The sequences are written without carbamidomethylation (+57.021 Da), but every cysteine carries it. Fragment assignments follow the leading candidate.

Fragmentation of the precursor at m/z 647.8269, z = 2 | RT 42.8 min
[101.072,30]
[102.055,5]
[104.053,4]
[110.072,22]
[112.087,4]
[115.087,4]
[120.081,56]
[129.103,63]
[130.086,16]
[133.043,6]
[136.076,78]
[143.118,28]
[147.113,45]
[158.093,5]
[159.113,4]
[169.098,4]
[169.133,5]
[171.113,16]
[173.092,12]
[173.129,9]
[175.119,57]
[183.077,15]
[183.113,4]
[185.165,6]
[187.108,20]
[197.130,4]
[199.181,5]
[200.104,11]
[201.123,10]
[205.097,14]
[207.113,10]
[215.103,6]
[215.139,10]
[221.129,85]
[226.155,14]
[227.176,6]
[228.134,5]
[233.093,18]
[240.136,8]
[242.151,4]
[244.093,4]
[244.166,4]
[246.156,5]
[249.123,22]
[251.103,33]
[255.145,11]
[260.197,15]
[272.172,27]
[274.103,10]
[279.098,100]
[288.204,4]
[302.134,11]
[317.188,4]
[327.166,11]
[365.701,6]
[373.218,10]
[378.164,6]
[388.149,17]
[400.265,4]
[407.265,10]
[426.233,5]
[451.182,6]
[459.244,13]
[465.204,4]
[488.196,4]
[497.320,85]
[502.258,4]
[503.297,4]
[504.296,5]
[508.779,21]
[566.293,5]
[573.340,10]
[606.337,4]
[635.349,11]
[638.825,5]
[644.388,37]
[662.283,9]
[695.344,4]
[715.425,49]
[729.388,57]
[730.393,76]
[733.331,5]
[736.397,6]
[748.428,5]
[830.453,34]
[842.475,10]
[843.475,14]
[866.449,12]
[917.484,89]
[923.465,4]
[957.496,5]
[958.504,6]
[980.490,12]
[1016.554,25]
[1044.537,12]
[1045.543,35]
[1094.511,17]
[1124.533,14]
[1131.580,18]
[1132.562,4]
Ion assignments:
175.119 → y1
272.172 → y2
400.265 → y3
497.320 → y4
644.388 → y5
715.425 → y6
830.453 → y7
917.484 → y8
459.244 → y8++
1016.554 → y9
508.779 → y9++
1131.580 → y10
566.293 → y10++
279.098 → b2
378.164 → b3
158.093 → y1-NH3
255.145 → y2-NH3
251.103 → a2
638.825 → precursor-H2O++
159.113 → int(VS-CO)
169.098 → int(VS-H2O)
187.108 → int(VS)
215.103 → int(DV)
226.155 → int(PK)
274.103 → int(SDA)
302.134 → int(DVS)
112.087 → imm(R-NH3)
120.081 → imm(F)
136.076 → imm(Y)
Suggested sequence: YDVSDAFPKPR
Confidence in the match: 0.99
Mods: none | Formula: C59H87N15O18 | Matched intensity: 46% | Protein: ATP-dependent helicase, DEAD/DEAH-box family (dedA, Q1D015) | Residues: 247-257 | Precursor neutral mass: 1293.639 Da | Residues whose order the peaks leave open: none
Another precursor seems to contribute: LAHVDVLQACTACEPTR (3+, m/z 647.65): y3 373.218, y4 502.258, b6 635.349, y6 733.331

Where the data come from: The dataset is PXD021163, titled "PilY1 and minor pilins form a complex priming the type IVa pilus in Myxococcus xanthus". The sample analysed here came from Myxococcus xanthus DK 1622. Conditions of this sample: strain: DK1622 derivative. Protease: trypsin. MS used: Q Exactive.